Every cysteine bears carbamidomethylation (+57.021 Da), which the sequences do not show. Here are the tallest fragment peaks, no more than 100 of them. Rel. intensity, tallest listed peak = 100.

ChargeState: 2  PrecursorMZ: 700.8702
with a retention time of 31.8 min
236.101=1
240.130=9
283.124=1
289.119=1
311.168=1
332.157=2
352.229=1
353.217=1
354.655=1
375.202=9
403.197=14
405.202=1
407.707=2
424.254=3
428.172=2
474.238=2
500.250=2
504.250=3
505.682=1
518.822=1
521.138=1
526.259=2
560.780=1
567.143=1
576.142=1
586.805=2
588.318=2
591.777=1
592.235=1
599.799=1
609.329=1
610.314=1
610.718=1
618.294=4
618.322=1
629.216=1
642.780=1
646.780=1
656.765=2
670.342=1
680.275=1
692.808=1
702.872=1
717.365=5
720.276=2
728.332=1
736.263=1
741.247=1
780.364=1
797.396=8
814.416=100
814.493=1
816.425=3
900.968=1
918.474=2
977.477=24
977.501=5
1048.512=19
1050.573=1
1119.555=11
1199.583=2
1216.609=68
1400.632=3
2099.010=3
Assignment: AIPAAYPVNSQNR, 99%
PTMs: none | Elemental formula: C61H97N19O19 | Mass error: +3.6 ppm | Matched intensity: 77% | Bond coverage: 8 of 12 | Protein match: Zona pellucida glycoprotein 3b (zp3b, A0A8C1PK79) | Order taken from the database: A1-I2, S10-R13
Peaks accounted for:
311.168 internal PVN
332.157 internal AYP
353.217 b4
403.197 internal PAAY
407.707 y7²⁺
424.254 b5
500.250 internal PAAYP
504.250 y4
526.259 internal PVNSQ
599.799 y11-H2O²⁺
618.294 y5
717.365 y6
797.396 y7-NH3
814.416 y7
977.477 y8
1048.512 y9
1119.555 y10
1199.583 y11-NH3
1216.609 y11

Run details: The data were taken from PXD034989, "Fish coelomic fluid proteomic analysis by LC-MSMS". The digest was prepared with trypsin. Spectrometer: timsTOF Pro.